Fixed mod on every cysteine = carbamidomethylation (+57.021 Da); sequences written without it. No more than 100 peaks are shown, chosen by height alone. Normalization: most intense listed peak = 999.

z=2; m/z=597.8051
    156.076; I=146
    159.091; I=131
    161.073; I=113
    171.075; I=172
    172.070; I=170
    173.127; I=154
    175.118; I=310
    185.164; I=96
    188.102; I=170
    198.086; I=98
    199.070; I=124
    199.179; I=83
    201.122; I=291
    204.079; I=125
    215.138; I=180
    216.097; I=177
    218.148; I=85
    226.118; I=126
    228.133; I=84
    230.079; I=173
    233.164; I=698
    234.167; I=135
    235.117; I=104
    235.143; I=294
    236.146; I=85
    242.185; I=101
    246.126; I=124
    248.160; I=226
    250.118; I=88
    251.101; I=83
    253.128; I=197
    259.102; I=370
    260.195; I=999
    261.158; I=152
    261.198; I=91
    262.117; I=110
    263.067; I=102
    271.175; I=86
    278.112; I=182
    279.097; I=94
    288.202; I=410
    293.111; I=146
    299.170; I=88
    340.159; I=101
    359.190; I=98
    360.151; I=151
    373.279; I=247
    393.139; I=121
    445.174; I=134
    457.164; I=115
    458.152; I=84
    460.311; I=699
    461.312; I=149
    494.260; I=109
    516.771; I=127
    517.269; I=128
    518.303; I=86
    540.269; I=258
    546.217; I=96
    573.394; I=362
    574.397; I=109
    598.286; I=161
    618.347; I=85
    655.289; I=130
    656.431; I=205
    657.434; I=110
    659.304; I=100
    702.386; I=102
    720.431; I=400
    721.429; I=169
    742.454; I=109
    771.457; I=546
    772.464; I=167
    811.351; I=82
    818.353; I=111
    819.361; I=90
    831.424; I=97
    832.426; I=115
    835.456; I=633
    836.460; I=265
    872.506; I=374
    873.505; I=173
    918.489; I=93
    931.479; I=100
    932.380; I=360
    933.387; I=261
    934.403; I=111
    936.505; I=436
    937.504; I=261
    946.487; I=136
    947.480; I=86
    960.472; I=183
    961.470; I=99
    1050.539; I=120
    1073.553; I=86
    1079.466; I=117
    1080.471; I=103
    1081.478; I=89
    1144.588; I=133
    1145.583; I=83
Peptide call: SGNTDM[Oxidation]LSILK (prob. 0.99)
Modified residues: oxidation on M6
Elemental formula: C49H87N13O19S
Precursor mass error: -0.5 ppm
Matched intensity: 42%
Cleavages seen: 8 of 10
Neutral mass: 1193.596 Da
Fragment ions:
y2-18	242.185
b3	259.102
y2	260.195
y2 13C	261.198
b4	360.151
y3	373.279
b5-18	457.164
b5-17	458.152
y4	460.311
y4 13C	461.312
y9-18(2+)	516.771
y9-18(2+) 13C	517.269
y5	573.394
y5 13C	574.397
y6-64	656.431
y6-64 13C	657.434
y6	720.431
y6 13C	721.429
y7-64	771.457
y7-64 13C	772.464
y7	835.456
y7 13C	836.460
y8-64	872.506
y8-64 13C	873.505
y8-18	918.489
y8	936.505
y8 13C	937.504
y9	1050.539

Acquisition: The proteins underwent trypsin digestion. Instrument for these spectra: Q Exactive.